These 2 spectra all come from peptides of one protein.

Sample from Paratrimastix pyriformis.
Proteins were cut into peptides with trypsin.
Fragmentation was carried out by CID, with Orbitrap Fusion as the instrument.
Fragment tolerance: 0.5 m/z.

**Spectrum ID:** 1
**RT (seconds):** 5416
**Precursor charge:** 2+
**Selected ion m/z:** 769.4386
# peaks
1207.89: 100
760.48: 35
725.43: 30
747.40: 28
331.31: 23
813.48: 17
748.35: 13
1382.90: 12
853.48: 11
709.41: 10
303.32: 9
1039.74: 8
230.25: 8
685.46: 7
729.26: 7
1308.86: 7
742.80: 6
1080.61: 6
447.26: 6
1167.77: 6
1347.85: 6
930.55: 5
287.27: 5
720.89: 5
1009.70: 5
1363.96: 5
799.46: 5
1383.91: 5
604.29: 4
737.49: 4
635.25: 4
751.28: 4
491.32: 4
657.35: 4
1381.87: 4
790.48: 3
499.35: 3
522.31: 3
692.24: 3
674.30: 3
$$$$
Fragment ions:
m/z 725.43: y7
m/z 853.48: y8
m/z 1039.74: y9
m/z 1207.89: y11
m/z 331.31: b1
m/z 499.35: b3
m/z 685.46: b4
m/z 813.48: b5
m/z 1009.70: b7
m/z 1080.61: b8
m/z 1167.77: b9
m/z 1363.96: b11
m/z 303.32: a1
m/z 657.35: a4
m/z 760.48: precursor-H2O^2
Proposed sequence: [TMT6plex]-TPAWQPVASPVR [0.99]

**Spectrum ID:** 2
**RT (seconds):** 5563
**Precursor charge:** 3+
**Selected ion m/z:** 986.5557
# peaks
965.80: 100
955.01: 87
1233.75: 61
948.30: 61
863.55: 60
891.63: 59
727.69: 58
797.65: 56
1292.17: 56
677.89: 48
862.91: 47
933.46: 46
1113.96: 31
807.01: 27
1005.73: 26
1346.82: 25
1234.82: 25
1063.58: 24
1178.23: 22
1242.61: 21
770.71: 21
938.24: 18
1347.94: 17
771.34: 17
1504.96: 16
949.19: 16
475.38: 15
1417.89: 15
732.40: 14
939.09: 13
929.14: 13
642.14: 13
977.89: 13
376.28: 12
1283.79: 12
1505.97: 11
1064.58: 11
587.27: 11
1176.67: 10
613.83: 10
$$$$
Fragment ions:
m/z 376.28: y1
m/z 475.38: y2
m/z 732.40: y4
m/z 1063.58: y7
m/z 1176.67: y8
m/z 1233.75: y9
m/z 1346.82: y10
m/z 1417.89: y11
m/z 1504.96: y12
m/z 587.27: b1
m/z 613.83: b9^2
m/z 1283.79: b10
m/z 677.89: b11^2
m/z 771.34: b13^2
m/z 862.91: b15^2
m/z 891.63: b16^2
m/z 948.30: b17^2
m/z 1005.73: b18^2
m/z 1113.96: b20^2
m/z 1178.23: b21^2
m/z 1242.61: b22^2
m/z 1292.17: b23^2
m/z 797.65: b14-H2O^2
m/z 727.69: b12^2 or a3
m/z 1064.58: y7 isotope
m/z 1234.82: y9 isotope
m/z 1347.94: y10 isotope
m/z 1505.97: y12 isotope
Proposed sequence: [TMT6plex]-K[TMT6plex]PAAQAGGSGAVSALGLDSEEQVK[TMT6plex] [0.99]

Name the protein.
AAA ATPase midasin (PAPYR_4090, A0ABQ8UKG5).